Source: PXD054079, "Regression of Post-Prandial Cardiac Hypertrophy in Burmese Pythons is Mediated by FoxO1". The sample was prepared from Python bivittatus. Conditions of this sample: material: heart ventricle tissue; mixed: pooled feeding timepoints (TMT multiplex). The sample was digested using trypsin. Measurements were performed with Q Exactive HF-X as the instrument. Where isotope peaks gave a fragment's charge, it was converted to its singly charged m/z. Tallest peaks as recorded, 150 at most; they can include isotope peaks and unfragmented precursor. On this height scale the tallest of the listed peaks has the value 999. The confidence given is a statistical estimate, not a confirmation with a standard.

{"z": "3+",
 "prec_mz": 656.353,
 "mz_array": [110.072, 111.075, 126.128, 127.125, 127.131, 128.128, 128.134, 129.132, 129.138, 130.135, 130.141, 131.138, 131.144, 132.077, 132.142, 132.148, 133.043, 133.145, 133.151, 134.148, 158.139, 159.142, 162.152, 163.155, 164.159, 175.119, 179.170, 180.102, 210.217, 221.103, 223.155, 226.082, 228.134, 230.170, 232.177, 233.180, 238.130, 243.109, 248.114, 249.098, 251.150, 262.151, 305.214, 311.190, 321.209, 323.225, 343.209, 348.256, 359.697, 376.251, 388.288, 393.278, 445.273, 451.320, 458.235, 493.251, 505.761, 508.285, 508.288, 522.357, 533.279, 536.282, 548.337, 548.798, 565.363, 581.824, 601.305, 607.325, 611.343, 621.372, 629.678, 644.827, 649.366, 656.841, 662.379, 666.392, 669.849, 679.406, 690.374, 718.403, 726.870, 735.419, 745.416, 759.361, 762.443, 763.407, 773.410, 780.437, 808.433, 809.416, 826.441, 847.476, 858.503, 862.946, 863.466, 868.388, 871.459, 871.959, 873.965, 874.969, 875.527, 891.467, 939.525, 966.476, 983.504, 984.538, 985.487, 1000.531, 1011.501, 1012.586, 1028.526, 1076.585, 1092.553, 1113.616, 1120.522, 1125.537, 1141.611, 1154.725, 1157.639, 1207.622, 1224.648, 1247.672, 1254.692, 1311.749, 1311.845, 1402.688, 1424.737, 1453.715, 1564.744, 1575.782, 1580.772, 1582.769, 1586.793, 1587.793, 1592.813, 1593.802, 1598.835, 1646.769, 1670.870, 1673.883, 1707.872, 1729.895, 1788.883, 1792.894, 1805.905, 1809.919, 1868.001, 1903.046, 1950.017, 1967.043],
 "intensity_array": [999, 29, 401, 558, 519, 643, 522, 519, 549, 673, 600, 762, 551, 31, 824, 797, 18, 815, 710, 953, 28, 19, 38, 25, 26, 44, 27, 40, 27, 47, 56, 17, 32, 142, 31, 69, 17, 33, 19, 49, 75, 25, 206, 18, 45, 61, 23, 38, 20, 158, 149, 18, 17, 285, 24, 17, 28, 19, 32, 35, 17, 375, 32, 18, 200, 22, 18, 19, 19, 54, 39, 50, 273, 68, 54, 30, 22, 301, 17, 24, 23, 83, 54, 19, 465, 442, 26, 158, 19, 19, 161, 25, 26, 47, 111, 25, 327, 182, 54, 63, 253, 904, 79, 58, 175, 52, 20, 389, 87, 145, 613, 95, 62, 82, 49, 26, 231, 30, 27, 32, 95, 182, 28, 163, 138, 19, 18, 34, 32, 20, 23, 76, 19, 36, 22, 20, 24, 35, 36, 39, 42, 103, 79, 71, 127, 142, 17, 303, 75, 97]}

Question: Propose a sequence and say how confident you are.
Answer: {"(tmtpro)-AC(cam)INQHLM(ox)NNK(tmtpro)": "99%"}

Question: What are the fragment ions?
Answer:
ion	m/z
imm. H	110.072
imm. H M+1	111.075
tag reporter	126.128
tag reporter	127.125
tag reporter	127.131
tag reporter	128.128
tag reporter	128.134
tag reporter	129.132
tag reporter	129.138
tag reporter	130.135
tag reporter	130.141
tag reporter	131.138
tag reporter	131.144
tag reporter	132.142
tag reporter	132.148
imm. C(cam)	133.043
tag reporter	133.145
tag reporter	133.151
tag reporter	134.148
int HL-CO	223.155
int IN	228.134
int NQ	243.109
int HL	251.150
intact tag	305.214
a1	348.256
b1	376.251
y1	451.320
int INQH	493.251
b6-H2O++	505.761
a2	508.288
b2	536.282
y2-NH3	548.337
y2	565.363
a3	621.372
b8++	644.827
b3	649.366
y3-NH3	662.379
y3	679.406
a4	735.419
y4-CH4SO	762.443
b4	763.407
y4-H2O	808.433
y4-NH3	809.416
y4	826.441
y5-CH4SO	875.527
b5	891.467
y5	939.525
a6	1000.531
b6-NH3	1011.501
y6-CH4SO	1012.586
b6	1028.526
y6	1076.585
a7	1113.616
b7	1141.611
b8-CH4SO	1224.648
y8-CH4SO	1254.692
b9	1402.688
prec	1967.043